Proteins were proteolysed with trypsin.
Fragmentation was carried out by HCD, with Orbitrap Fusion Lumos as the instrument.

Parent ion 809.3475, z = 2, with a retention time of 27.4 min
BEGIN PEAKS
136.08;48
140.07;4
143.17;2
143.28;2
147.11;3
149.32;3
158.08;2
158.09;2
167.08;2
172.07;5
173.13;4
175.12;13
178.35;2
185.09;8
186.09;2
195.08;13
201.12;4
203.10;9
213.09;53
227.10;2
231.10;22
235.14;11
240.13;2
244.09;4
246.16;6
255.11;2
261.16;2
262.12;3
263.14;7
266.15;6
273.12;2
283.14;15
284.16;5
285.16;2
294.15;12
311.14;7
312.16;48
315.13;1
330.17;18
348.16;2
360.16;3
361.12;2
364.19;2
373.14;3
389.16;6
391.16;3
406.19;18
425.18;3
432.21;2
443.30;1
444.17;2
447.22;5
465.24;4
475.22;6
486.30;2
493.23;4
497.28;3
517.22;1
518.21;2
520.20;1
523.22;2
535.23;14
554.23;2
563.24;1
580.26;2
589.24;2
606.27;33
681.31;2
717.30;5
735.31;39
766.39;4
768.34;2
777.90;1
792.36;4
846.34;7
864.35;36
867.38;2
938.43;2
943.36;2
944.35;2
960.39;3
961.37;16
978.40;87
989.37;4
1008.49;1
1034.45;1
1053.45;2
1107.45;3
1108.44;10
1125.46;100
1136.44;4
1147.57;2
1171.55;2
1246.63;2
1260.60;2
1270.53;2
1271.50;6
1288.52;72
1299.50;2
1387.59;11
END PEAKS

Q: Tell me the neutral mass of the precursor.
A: 1616.680 Da, where the mass equals 2 times (m/z − 1.00728).

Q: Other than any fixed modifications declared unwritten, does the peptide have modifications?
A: Yep: carbamidomethylation on C11.

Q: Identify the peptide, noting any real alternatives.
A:
  ETVYFNEEAEC[+57.0215]AR, probability 99%

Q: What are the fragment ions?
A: 136.08 is immonium Y, 158.09 is y1-NH3, 173.13 is internal TV-CO, 175.12 is y1, 201.12 is internal TV, 203.10 is a2, 213.09 is b2-H2O, 231.10 is b2, 235.14 is internal VY-CO, 244.09 is internal NE, 246.16 is y2, 262.12 is internal FN, 263.14 is internal VY, 283.14 is internal YF-CO, 311.14 is internal YF, 312.16 is b3-H2O, 330.17 is b3, 361.12 is internal AEC[+57.0215], 364.19 is internal TVY, 373.14 is internal NEE, 389.16 is y3-NH3, 391.16 is internal FNE, 406.19 is y3, 425.18 is internal YFN, 444.17 is internal NEEA, 465.24 is a4, 475.22 is b4-H2O, 493.23 is b4, 517.22 is y4-H2O, 518.21 is y4-NH3, 520.20 is internal FNEE, 535.23 is y4, 554.23 is y9-H2O²⁺, 589.24 is y5-NH3, 606.27 is y5, 717.30 is y6-H2O, 735.31 is y6, 846.34 is y7-H2O, 864.35 is y7, 960.39 is y8-H2O, 961.37 is y8-NH3, 978.40 is y8, 1107.45 is y9-H2O, 1108.44 is y9-NH3, 1125.46 is y9, 1271.50 is y10-NH3, 1288.52 is y10, 1387.59 is y11